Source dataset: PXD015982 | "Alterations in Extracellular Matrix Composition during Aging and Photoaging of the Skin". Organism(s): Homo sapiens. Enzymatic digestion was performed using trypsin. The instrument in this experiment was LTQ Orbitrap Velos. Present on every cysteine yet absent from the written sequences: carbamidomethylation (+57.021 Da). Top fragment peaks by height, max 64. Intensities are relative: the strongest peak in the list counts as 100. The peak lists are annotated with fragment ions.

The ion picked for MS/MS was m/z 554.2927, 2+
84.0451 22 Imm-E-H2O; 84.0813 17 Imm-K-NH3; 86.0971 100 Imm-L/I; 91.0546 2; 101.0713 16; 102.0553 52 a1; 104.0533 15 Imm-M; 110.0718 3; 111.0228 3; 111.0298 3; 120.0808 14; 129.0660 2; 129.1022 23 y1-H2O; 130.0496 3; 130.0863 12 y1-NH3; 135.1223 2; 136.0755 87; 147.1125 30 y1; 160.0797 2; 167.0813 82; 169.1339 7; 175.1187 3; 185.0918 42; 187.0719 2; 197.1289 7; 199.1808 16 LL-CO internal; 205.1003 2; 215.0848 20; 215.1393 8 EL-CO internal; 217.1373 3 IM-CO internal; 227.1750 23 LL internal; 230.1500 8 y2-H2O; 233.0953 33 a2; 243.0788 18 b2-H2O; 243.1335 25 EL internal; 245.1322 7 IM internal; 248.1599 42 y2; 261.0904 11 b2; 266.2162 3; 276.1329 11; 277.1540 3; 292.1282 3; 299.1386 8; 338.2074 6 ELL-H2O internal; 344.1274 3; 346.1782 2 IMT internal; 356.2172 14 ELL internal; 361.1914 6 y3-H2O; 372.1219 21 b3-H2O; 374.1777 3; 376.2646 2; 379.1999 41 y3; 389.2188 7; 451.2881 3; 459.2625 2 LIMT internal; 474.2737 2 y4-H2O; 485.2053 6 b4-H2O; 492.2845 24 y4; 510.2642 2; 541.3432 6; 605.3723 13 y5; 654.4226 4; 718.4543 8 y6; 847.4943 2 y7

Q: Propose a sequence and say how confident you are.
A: EMELLIMTK
ID confidence: 99%
Not ruled out: n/a

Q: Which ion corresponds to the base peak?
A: That peak, m/z 86.0971, is Imm-L/I: the immonium ion of leucine or isoleucine.

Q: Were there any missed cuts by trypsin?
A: None present.

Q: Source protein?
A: Collagen alpha-1(XVII) chain (COL17A1, Q9UMD9), residues 357 to 365.